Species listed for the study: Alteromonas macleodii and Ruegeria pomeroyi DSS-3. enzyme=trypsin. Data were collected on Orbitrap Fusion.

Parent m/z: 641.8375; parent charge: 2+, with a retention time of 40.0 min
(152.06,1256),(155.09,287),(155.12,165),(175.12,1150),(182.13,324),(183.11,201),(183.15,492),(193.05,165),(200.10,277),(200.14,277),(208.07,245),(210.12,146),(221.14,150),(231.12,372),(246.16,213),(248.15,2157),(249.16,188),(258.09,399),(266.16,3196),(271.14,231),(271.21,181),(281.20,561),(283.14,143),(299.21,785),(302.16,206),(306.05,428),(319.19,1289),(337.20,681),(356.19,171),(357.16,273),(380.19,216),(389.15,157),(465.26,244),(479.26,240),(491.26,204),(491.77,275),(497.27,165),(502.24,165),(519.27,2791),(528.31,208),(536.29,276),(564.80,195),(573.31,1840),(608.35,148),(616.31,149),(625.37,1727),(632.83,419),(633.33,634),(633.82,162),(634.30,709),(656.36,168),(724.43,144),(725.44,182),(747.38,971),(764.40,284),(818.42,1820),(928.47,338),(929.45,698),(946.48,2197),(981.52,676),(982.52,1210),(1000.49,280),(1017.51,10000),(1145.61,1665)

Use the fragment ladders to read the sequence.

The 2+ precursor ion, m/z 641.8375, has neutral mass 1281.660 Da.

Start at 19.018 (water plus a proton) and follow the y series from the C-terminus:
y1 175.12: +156.10 = R
y2 246.16: +71.04 = A
y4 519.27: +273.11 = a gap, perhaps C(+57.02) + L/I, or S + W
y5 634.30: +115.03 = D
y6 747.38: +113.08 = L/I
y7 818.42: +71.04 = A
y8 946.48: +128.06 = Q
y9 1017.51: +71.03 = A
y10 1145.61: +128.10 = K
What remains between the final y ion and the whole peptide (MH+)? 137.06 = H

b ladder (N-terminus first), start = proton (1.007):
b2 266.16: +265.15 = a gap, perhaps H + K
b3 337.20: +71.04 = A
b4 465.26: +128.06 = Q
b5 536.29: +71.03 = A
b7 764.40: +228.11 = a gap, perhaps D + L/I, or E + V, or M + P

So far the sequence reads HKAQALD<273.11>AR, with masses in place of the unread parts. L is written for L/I.

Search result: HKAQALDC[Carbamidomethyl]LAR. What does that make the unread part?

Gap 273.11 -> C[Carbamidomethyl]L (273.115)
Its calculated mass is 1281.661 Da, and the precursor gives 1281.660.

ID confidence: very strong
Peak labels: 175.12 -> y(1); 200.10 -> AQ internal; 200.14 -> KA internal; 246.16 -> y(2); 248.15 -> b(2)-H2O; 266.16 -> b(2); 271.14 -> AQA internal; 319.19 -> b(3)-H2O; 337.20 -> b(3); 389.15 -> LDC[Carbamidomethyl] internal; 465.26 -> b(4); 502.24 -> y(4)-NH3; 519.27 -> y(4); 536.29 -> b(5); 564.80 -> y(10)-NH3 2+; 573.31 -> y(10) 2+; 632.83 -> parent-H2O 2+; 633.33 -> parent-H2O 2+ M+1; 634.30 -> y(5); 747.38 -> y(6); 764.40 -> b(7); 818.42 -> y(7); 928.47 -> y(8)-H2O; 929.45 -> y(8)-NH3; 946.48 -> y(8); 1000.49 -> y(9)-NH3; 1017.51 -> y(9); 1145.61 -> y(10)